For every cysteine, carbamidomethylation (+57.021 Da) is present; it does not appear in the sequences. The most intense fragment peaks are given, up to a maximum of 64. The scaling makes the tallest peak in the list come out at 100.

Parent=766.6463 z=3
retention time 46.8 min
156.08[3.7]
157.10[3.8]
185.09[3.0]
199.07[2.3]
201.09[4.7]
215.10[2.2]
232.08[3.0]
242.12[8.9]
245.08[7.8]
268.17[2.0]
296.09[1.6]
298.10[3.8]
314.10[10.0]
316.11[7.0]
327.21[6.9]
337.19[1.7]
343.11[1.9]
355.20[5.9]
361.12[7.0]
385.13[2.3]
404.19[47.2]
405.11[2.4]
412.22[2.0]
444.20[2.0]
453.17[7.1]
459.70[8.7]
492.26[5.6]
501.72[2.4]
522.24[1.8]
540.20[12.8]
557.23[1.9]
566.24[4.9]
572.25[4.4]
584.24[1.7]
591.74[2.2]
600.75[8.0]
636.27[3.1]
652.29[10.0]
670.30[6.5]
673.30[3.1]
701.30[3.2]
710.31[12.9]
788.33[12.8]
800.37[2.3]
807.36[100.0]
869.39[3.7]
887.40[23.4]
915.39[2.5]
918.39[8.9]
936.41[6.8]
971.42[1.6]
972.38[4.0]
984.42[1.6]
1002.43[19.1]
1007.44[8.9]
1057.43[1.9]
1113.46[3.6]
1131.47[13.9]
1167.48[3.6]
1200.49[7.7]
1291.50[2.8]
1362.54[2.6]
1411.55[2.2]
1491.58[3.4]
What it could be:
#1 SPGLGCTDVDECAEPGLSHCH (fair, 80%)
#2 PSGLGCTDVDECAEPGLSHCH (speculative, 15%)
Two adjacent residues could be the other way round.
Observed mass: 2296.917 Da
Ion assignments, taking the likeliest candidate:
156.08 y1
316.11 y2
453.17 y3
540.20 y4
710.31 y6
807.36 y7
404.19 y7++
936.41 y8
1007.44 y9
1167.48 y10
584.24 y10++
1411.55 y12
972.38 y17++
1057.43 y19++
185.09 b2
242.12 b3
355.20 b4
412.22 b5
572.25 b6
673.30 b7
788.33 b8
887.40 b9
1002.43 b10
1131.47 b11
1291.50 b12
1362.54 b13
1491.58 b14
298.10 y2-H2O
918.39 y8-H2O
459.70 y8-H2O++
337.19 b4-H2O
869.39 b9-H2O
984.42 b10-H2O
1113.46 b11-H2O
157.10 a2
327.21 a4
201.09 internal-AE
215.10 internal-DV
232.08 internal-CA
245.08 internal-DE
268.17 internal-PGL
343.11 internal-ECA-H2O
361.12 internal-ECA
385.13 internal-SHC
405.11 internal-DEC
492.26 internal-PGLSH
652.29 internal-PGLSHC

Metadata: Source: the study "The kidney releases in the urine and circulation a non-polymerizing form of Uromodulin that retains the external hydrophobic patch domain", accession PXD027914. Sampled organism(s): Homo sapiens. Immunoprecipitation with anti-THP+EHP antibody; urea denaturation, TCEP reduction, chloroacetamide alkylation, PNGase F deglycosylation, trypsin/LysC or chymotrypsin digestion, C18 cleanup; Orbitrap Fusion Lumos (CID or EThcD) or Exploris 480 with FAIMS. Protein digestion was performed with chymotrypsin. Dissociation method: HCD.